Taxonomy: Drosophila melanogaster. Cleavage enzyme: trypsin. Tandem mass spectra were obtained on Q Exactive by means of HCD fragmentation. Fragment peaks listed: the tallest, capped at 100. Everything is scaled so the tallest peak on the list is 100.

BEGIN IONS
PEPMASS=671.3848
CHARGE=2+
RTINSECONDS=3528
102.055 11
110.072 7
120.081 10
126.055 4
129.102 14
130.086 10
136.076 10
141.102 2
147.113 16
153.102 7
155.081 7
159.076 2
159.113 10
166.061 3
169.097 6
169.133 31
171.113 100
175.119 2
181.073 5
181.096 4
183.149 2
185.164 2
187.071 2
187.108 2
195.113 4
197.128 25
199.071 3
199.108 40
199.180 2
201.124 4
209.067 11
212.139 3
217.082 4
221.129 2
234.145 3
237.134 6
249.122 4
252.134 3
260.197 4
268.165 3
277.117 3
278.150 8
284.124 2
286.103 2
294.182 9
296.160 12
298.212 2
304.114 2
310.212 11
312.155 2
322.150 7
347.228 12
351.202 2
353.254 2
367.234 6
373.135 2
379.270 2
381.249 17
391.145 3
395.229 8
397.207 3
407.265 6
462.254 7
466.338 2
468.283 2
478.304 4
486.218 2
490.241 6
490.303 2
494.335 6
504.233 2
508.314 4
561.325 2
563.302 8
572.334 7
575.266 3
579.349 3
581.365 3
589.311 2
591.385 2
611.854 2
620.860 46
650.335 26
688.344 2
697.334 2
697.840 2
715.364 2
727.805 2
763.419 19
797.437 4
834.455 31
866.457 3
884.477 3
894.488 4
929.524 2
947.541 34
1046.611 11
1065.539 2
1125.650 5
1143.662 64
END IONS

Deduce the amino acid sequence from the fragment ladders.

With m/z 671.3848 and charge 2+, the precursor has a neutral mass of 1340.755 Da.

Reading the y ions from the C-terminus, with water plus a proton (19.018) as the start:
y1 147.113: +128.095 = K
y2 260.197: +113.084 = L/I
y3 347.228: +87.031 = S
y4 462.254: +115.026 = D
y5 563.302: +101.048 = T
y6 650.335: +87.033 = S
y7 763.419: +113.084 = L/I
y8 834.455: +71.036 = A
y9 947.541: +113.086 = L/I
y10 1046.611: +99.070 = V
y11 1143.662: +97.051 = P
Going from the last y ion to the whole peptide (MH+): 198.10 = a gap that may be P + T (this step gives no order)

With a proton (1.007) as the starting point, the b ladder from the N-terminus reads:
b2 199.108: +198.101 = a gap that may be P + T (this step gives no order)
b3 296.160: +97.052 = P
b4 395.229: +99.069 = V
b5 508.314: +113.085 = L/I
b6 579.349: +71.035 = A

So far the sequence reads <gap 198.101>PVLALSTDSLK, with masses in place of the unread parts. I and L are not distinguished.

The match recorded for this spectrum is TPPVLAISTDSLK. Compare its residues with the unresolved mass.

198.101: TP, 198.100 by calculation
Its calculated mass is 1340.755 Da, and the precursor gives 1340.755.

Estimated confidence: secure
Peak annotations: y1-H2O (129.10), y1-NH3 (130.09), y1 (147.11), int(PV-CO) (169.13), a2 (171.11), b2-H2O (181.10), int(PP) (195.11), int(PV) (197.13), int(TD-H2O) (199.07), b2 (199.11), int(IS) (201.12), int(TD) (217.08), y2 (260.20), a3 (268.17), b3-H2O (278.15), int(STD-H2O) (286.10), int(PPV) (294.18), b3 (296.16), int(LAI) (298.21), int(STD) (304.11), int(PVL) (310.21), y3 (347.23), a4 (367.23), int(PVLA) (381.25), int(STDS) (391.15), b4 (395.23), int(PPVL) (407.27), y4 (462.25), int(PPVLA) (478.30), b5-H2O (490.30), int(PVLAI) (494.34), b5 (508.31), y5 (563.30), y11(2+) (572.33), b6 (579.35), int(PVLAIS) (581.37), int(PPVLAI) (591.39), y12-H2O(2+) (611.85), y12(2+) (620.86), y6 (650.34), y7 (763.42), y8 (834.46), y9-H2O (929.52), y9 (947.54), y10 (1046.61), y11-H2O (1125.65), y11 (1143.66)